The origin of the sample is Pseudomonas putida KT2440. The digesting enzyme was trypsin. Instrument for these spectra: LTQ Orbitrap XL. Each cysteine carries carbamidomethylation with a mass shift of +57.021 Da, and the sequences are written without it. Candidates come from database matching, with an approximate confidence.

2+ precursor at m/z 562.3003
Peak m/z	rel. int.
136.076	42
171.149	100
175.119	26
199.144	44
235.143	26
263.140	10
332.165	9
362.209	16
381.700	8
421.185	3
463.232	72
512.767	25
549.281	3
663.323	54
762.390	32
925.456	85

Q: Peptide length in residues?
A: A total of 9 residues.

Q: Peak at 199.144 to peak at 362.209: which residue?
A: The peaks are 163.065 apart, matching tyrosine (Y) with residue mass 163.063.

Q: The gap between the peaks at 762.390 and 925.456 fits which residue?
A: Gap: 163.066 | Match: tyrosine (Y) | Residue mass: 163.063

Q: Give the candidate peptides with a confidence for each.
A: VVYVNKMDR 99%

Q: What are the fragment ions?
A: 171.149 [a2]; 925.456 [y7]; 463.232 [y7++]; 663.323 [y5]; 199.144 [b2]; 136.076 [imm(Y)]; 762.390 [y6]; 235.143 [internal-VY-CO]; 175.119 [y1]; 512.767 [y8++]; 362.209 [b3]; 263.140 [internal-VY]; 332.165 [y5++]; 381.700 [y6++]; 421.185 [y3]; 549.281 [y4]